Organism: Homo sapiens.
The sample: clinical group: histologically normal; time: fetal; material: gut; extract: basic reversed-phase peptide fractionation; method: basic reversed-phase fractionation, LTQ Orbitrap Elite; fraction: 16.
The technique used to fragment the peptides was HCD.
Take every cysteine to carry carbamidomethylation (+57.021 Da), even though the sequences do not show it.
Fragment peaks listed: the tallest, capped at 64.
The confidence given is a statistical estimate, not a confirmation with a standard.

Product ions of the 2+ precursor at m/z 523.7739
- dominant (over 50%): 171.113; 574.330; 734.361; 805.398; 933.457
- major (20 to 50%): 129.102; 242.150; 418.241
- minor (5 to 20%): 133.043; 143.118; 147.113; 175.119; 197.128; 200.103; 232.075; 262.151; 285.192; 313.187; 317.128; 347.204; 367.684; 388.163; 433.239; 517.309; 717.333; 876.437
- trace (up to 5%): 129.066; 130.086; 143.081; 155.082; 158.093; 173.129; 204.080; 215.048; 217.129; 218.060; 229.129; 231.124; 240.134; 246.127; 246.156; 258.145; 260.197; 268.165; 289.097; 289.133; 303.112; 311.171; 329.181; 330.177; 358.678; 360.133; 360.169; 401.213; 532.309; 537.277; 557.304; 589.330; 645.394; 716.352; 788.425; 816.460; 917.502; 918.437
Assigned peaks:
- 175.119: y1
- 246.156: y2
- 347.204: y3
- 418.241: y4
- 517.309: y5
- 574.330: y6
- 734.361: y7
- 367.684: y7++
- 805.398: y8
- 876.437: y9
- 933.457: y10
- 171.113: b2
- 242.150: b3
- 313.187: b4
- 158.093: y1-NH3
- 229.129: y2-NH3
- 330.177: y3-NH3
- 401.213: y4-NH3
- 557.304: y6-NH3
- 716.352: y7-H2O
- 717.333: y7-NH3
- 358.678: y7-H2O++
- 143.118: a2
- 285.192: a4
- 129.066: GA internal
- 143.081: AA internal
- 200.103: GAA internal
- 204.080: AC-CO internal
- 218.060: CG internal
- 232.075: AC internal
- 289.097: ACG internal
- 303.112: AAC internal
- 317.128: CGV internal
- 329.181: GVAT internal
- 360.133: GAAC internal
- 388.163: ACGV internal
- 133.043: immonium C(cam)
Rank 1: LGAACGVATAR (very strong, 99%)
Modified residues: only the fixed ones; Elemental formula: C42H75N15O14S; Calculated monoisotopic mass: 1045.5339 Da; Precursor error: -0.6 ppm; Matched intensity: 83%; Bond coverage: 10 of 10; From protein: Insulin-like growth factor-binding protein 1 (IGFBP1, P08833); Measured neutral mass: 1045.533 Da
Probably mixed in: KHPSSPECLVSAQK (3+), giving y1 147.113, y4 433.239, y5 532.309, b5 537.277, y6 645.394